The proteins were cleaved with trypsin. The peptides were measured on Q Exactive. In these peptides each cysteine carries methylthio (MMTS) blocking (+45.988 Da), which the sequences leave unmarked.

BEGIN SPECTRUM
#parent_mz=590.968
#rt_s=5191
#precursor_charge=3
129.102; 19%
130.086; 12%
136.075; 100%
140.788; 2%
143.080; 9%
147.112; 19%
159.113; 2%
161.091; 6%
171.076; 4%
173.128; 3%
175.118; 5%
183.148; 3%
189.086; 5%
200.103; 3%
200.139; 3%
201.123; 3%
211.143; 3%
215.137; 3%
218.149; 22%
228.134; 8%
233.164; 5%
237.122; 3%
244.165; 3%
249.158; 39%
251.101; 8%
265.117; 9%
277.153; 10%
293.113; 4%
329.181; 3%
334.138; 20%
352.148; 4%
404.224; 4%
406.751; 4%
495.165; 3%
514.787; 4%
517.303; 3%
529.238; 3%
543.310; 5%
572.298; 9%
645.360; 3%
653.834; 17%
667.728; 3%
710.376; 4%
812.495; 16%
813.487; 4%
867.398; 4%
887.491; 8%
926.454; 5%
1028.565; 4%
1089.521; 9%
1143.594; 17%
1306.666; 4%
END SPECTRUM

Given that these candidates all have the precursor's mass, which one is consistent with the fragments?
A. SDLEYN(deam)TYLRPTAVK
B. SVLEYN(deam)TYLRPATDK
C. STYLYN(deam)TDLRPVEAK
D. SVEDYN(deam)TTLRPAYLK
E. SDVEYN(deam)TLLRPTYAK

Candidate C. Matched ions (b and y): 2 for A, 1 for B, 14 for C, 1 for D and 2 for E.

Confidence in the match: 0.99
Ion assignments:
ion	m/z
imm. Y	136.075
internal YL-28	249.158
y2	218.149
b3-18	334.138
y1	147.112
y1-18	129.102
y10	1143.594
y11^2+	653.834
y7	812.495
y1-17	130.086
internal YL	277.153
internal TY	265.117
y10^2+	572.298
a2	161.091
b2	189.086
y5	543.310
b2-18	171.076
y12^2+	710.376
y9^2+	514.787
b3	352.148
y9	1028.565
y11	1306.666
y7^2+	406.751
y2-17	201.123
y2-18	200.139
y3-18	329.181
internal TY-28	237.122